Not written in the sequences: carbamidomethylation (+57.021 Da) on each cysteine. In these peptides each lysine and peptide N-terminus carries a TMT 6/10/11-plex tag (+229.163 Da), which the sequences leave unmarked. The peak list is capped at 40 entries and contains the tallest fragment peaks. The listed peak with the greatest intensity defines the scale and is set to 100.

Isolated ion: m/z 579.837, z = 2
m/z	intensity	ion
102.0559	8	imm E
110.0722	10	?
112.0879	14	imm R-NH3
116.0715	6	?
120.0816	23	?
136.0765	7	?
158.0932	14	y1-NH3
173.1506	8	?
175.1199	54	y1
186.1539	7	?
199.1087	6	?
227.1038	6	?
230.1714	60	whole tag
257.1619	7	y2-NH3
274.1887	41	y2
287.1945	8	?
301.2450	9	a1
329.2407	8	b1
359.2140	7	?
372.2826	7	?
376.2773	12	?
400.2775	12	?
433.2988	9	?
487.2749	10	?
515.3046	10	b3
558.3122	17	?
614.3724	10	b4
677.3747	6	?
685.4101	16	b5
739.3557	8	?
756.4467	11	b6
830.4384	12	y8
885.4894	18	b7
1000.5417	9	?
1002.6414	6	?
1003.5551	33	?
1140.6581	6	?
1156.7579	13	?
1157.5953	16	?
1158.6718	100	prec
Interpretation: VGQ(deam)VAAEVR
Confidence: very high, 98%
Molecular formula: C47[13C]4H88N13[15N]O16
Calculated mass: 1157.6607 Da

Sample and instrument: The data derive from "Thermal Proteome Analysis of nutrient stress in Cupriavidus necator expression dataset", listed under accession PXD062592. Sample organism: Cupriavidus necator H16. Sample details: strain: H16; material: cells. Proteolysis: trypsin. Mass spectrometer: Q Exactive. Note that fragments of known charge are reported as if singly charged.